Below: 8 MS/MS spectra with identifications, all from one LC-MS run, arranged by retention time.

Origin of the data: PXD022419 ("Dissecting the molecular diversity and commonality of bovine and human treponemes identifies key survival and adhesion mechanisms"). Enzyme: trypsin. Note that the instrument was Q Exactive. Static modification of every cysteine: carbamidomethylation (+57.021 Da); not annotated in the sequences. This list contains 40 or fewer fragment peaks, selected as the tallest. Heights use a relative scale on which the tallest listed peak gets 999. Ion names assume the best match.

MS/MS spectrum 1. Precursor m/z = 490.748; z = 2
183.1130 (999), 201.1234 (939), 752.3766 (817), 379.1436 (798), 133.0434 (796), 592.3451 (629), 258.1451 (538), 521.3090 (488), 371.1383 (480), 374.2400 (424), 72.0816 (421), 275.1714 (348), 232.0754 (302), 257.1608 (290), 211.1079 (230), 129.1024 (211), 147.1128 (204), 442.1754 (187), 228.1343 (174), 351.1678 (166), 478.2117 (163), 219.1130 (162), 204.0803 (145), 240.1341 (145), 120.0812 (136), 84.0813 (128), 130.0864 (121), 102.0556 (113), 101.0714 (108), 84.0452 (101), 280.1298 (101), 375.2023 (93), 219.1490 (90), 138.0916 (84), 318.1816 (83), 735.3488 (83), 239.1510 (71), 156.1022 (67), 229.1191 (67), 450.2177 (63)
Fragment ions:
  147.1128 y1+ +K
  275.1714 y2+ +Q
  374.2400 y3+ +V
  521.3090 y4+ +F
  592.3451 y5+ +A
  752.3766 y6+ +C
  229.1191 b2+ +EV
  129.1024 y1-H2O+
  130.0864 y1-NH3+
  257.1608 y2-H2O+
  258.1451 y2-NH3+
  735.3488 y6-NH3+
  211.1079 b2-H2O+
  371.1383 b3-H2O+
  442.1754 b4-H2O+
  102.0556 a1+
  201.1234 a2+
  204.0803 int CA-CO
  219.1130 int AF
  228.1343 int VQ
  232.0754 int CA
  318.1816 int AFV
  375.2023 int FVQ
  379.1436 int CAF
  478.2117 int VCAF
  72.0816 imm(V)
  84.0452 imm(E-H2O)
  84.0813 imm(K-NH3)
  101.0714 imm(Q)
  120.0812 imm(F)
  133.0434 imm(C(cam))
Candidate peptides:
1) EVCAFVQK	0.99
Formula: C43H69N11O13S
Theoretical neutral mass: 979.4797 Da
Bonds covered: 6 of 7
Source protein: Proline--tRNA ligase (proS, A0A0B7H3D2)
Location: 560-567
Neutral mass: 979.481 Da

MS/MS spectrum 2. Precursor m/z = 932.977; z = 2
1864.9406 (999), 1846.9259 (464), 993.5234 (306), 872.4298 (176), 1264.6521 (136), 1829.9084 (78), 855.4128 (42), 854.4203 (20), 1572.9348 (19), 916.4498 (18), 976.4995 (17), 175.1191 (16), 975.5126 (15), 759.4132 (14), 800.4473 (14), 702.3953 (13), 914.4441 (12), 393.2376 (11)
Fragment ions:
  175.1191 y1+ +R
  702.3953 y6+
  759.4132 y7+ +G
  993.5234 y9+ +PH
  1264.6521 y11+ +RD
  872.4298 b7+
  975.5126 y9-H2O+
  976.4995 y9-NH3+
  854.4203 b7-H2O+
  1864.9406 precursor+
Candidate peptides:
1) QLLMDRDPHGNVQVSR	0.90
Formula: C77H129N27O25S
Theoretical neutral mass: 1863.9374 Da
Bonds covered: 5 of 15
Neutral mass: 1863.939 Da

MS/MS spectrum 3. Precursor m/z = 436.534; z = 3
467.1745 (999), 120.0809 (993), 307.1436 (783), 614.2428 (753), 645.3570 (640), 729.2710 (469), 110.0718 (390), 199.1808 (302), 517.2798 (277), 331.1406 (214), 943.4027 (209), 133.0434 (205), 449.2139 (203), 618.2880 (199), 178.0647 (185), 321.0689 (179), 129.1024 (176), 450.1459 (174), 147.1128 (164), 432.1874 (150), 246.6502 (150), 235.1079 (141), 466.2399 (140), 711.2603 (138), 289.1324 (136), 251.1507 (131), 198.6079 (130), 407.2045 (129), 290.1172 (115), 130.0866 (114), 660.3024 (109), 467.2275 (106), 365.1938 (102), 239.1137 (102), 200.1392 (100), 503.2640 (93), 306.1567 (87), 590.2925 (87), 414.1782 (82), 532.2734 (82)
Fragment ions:
  147.1128 y1+ +K
  307.1436 y2+ +C
  467.1745 y3+ +C
  614.2428 y4+ +F
  729.2710 y5+ +D
  943.4027 y7+ +TI
  365.1938 b3+ +NLH
  466.2399 b4+ +T
  129.1024 y1-H2O+
  130.0866 y1-NH3+
  289.1324 y2-H2O+
  290.1172 y2-NH3+
  450.1459 y3-NH3+
  711.2603 y5-H2O+
  449.2139 b4-NH3+
  200.1392 a2+
  239.1137 int HT
  251.1507 int LH
  321.0689 int CC
  467.2275 int HTID
  110.0718 imm(H)
  120.0809 imm(F)
  133.0434 imm(C(cam))
Candidate peptides:
1) NLHTIDFCCK	0.99
Formula: C55H86N16O17S2
Theoretical neutral mass: 1306.5798 Da
Bonds covered: 7 of 9
Source protein: Flavodoxin (FUT82_06030, A0A0B7GVF8)
Location: 69-78
Neutral mass: 1306.580 Da

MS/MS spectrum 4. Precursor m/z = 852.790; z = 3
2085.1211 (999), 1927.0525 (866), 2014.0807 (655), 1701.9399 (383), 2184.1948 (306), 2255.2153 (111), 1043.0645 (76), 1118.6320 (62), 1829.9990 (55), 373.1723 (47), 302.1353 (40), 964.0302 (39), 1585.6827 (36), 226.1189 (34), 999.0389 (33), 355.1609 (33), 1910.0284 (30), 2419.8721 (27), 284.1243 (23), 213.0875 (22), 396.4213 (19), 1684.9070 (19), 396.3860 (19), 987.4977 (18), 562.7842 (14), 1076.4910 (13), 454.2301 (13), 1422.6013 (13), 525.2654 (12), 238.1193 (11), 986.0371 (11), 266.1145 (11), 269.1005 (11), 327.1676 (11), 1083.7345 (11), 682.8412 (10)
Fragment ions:
  1118.6320 y11+
  1701.9399 y17+
  1829.9990 y18+ +Q
  1927.0525 y19+ +P
  964.0302 y19++
  2014.0807 y20+ +S
  2085.1211 y21+ +A
  1043.0645 y21++
  2184.1948 y22+ +V
  2255.2153 y23+ +A
  302.1353 b3+ +ETA
  373.1723 b4+ +A
  1684.9070 y17-NH3+
  1910.0284 y19-NH3+
  999.0389 y20-NH3++
  213.0875 b2-H2O+
  284.1243 b3-H2O+
  355.1609 b4-H2O+
  454.2301 b5-H2O+
  525.2654 b6-H2O+
  226.1189 int PQ
  327.1676 int APTG
Candidate peptides:
1) ETAAVASPQPSATARPPVQAPTGPVR	0.90
Formula: C110H182N34O36
Theoretical neutral mass: 2555.3456 Da
Bonds covered: 8 of 25
Source protein: Uncharacterized protein (FUT82_10540, A0A0B7GX27)
Location: 208-233
Neutral mass: 2555.348 Da

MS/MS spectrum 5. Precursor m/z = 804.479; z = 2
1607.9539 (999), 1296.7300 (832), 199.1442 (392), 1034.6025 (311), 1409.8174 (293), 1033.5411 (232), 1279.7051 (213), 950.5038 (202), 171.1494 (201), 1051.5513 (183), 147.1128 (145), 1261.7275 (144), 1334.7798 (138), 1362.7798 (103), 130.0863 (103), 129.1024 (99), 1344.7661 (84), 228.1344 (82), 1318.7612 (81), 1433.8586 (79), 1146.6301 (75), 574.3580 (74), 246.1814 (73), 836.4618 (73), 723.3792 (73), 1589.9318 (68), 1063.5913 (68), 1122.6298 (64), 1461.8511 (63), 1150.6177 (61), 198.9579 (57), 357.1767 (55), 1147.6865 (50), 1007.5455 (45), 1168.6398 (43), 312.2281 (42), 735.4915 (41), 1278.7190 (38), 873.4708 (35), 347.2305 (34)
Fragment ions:
  147.1128 y1+ +K
  246.1814 y2+ +V
  347.2305 y3+ +T
  574.3580 y5+ +LN
  873.4708 y8+ +PSD
  1296.7300 y12+
  1409.8174 y13+ +L
  199.1442 b2+ +VV
  312.2281 b3+ +L
  735.4915 b7+
  1034.6025 b10+ +PSD
  1147.6865 b11+ +L
  1261.7275 b12+ +N
  1362.7798 b13+ +T
  1461.8511 b14+ +V
  129.1024 y1-H2O+
  130.0863 y1-NH3+
  1278.7190 y12-H2O+
  1279.7051 y12-NH3+
  1344.7661 b13-H2O+
  171.1494 a2+
  1334.7798 a13+
  1433.8586 a14+
  1607.9539 precursor+
  228.1344 int LN
Candidate peptides:
1) VVLPGIRPSDLNTVK	0.99
Formula: C72H126N20O21
Theoretical neutral mass: 1606.9406 Da
Bonds covered: 8 of 14
Source protein: Probable endolytic peptidoglycan transglycosylase RlpA (rlpA, A0A0B7H2L3)
Location: 349-363
Neutral mass: 1606.943 Da

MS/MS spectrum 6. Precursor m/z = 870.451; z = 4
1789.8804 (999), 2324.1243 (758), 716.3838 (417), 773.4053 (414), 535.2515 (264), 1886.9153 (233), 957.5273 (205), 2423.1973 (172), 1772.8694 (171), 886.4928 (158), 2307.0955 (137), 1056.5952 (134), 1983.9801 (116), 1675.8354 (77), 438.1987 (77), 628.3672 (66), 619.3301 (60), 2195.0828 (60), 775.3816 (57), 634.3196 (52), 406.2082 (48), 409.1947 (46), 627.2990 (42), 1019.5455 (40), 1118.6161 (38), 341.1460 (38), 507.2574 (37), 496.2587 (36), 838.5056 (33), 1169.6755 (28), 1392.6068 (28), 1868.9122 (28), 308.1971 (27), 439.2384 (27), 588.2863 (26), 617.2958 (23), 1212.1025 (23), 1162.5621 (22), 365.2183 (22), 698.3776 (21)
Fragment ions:
  409.1947 y3+ +MMK
  619.3301 y5+ +PI
  716.3838 y6+ +P
  773.4053 y7+ +G
  886.4928 y8+ +I
  957.5273 y9+ +A
  1056.5952 y10+ +V
  628.3672 b6+
  838.5056 b8+ +PL
  1675.8354 b14+
  1789.8804 b15+ +N
  1886.9153 b16+ +P
  1983.9801 b17+ +P
  2195.0828 b19+ +PN
  2324.1243 b20+ +E
  1162.5621 b20++
  775.3816 b20+++
  2423.1973 b21+ +V
  1212.1025 b21++
  1772.8694 b15-NH3+
  1868.9122 b16-H2O+
  2307.0955 b20-NH3+
  308.1971 int PPI
  341.1460 int PNE
  365.2183 int IGPP
  406.2082 int NPPP
  438.1987 int PPNE
  439.2384 int PPIM
  535.2515 int PPPNE
  634.3196 int PPPNEV
Candidate peptides:
1) KGLVTEPLKEYCEQNPPPNEVVAIGPPIMMK	0.99
Formula: C155H252N38O46S3
Theoretical neutral mass: 3477.7710 Da
Bonds covered: 15 of 30
Source protein: Sulfide dehydrogenase subunit beta (sudB, A0A0B7GTU7)
Location: 165-195
Neutral mass: 3477.775 Da

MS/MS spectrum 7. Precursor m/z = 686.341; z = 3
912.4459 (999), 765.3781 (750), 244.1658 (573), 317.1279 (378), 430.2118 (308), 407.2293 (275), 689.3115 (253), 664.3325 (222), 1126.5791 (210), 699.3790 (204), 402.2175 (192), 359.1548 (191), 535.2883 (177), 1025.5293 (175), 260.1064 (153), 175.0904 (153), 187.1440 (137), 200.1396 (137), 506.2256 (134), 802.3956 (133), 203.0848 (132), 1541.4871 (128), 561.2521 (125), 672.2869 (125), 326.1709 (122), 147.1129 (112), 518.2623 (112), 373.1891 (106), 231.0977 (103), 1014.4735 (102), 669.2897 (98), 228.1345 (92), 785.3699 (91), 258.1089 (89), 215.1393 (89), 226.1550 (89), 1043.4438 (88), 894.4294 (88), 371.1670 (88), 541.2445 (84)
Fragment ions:
  147.1129 y1+ +K
  244.1658 y2+ +P
  407.2293 y3+ +Y
  535.2883 y4+ +Q
  664.3325 y5+ +E
  765.3781 y6+ +T
  912.4459 y7+ +F
  1025.5293 y8+ +L
  1126.5791 y9+ +T
  203.0848 b2+ +MA
  317.1279 b3+ +N
  430.2118 b4+ +I
  561.2521 b5+ +M
  689.3115 b6+ +Q
  802.3956 b7+ +L
  226.1550 y2-H2O+
  518.2623 y4-NH3+
  894.4294 y7-H2O+
  672.2869 b6-NH3+
  785.3699 b7-NH3+
  1014.4735 b9-H2O+
  175.0904 a2+
  402.2175 a4+
  187.1440 int TL-CO
  200.1396 int NI-CO
  215.1393 int TL
  228.1345 int NI
  231.0977 int ET
  258.1089 int EQ
  260.1064 int MQ
  359.1548 int TEQ
  373.1891 int IMQ
  506.2256 int FTEQ
Candidate peptides:
1) MANIMQLETLFTEQYPK	0.99
Formula: C92H145N21O28S2
Theoretical neutral mass: 2056.0009 Da
Bonds covered: 15 of 16
Source protein: Isochorismatase family protein (FUT82_04275, A0A0B7GSU1)
Location: 42-58
Neutral mass: 2056.001 Da

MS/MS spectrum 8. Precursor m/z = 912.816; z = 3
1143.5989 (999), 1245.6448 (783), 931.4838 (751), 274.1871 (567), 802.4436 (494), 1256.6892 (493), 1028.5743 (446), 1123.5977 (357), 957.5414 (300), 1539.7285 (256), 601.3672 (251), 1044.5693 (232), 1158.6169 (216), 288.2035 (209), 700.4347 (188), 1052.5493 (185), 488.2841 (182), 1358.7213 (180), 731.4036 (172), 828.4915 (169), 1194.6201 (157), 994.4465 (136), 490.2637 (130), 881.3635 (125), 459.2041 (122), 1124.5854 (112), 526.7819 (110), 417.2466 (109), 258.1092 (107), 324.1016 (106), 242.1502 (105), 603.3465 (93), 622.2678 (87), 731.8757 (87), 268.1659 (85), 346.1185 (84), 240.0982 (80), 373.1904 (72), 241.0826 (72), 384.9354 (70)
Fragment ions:
  288.2035 y2+ +IR
  417.2466 y3+ +E
  488.2841 y4+ +A
  601.3672 y5+ +L
  700.4347 y6+ +V
  828.4915 y7+ +Q
  957.5414 y8+ +E
  1028.5743 y9+ +A
  1143.5989 y10+ +D
  1256.6892 y11+ +I
  268.1659 b3+ +APV
  1052.5493 b11+
  526.7819 b11++
  1123.5977 b12+ +A
  1194.6201 b13+ +A
  731.8757 b16-H2O++
  240.0982 int EQ-H2O
  242.1502 int QI
  258.1092 int EQ
Candidate peptides:
1) APVAGSIHFTAAAGTQIDAEQVLAEIR	0.99
Formula: C120H194N34O39
Theoretical neutral mass: 2735.4242 Da
Bonds covered: 14 of 26
Source protein: Oxaloacetate decarboxylase alpha chain (oadA, A0A0B7GW12)
Location: 573-599
Neutral mass: 2735.426 Da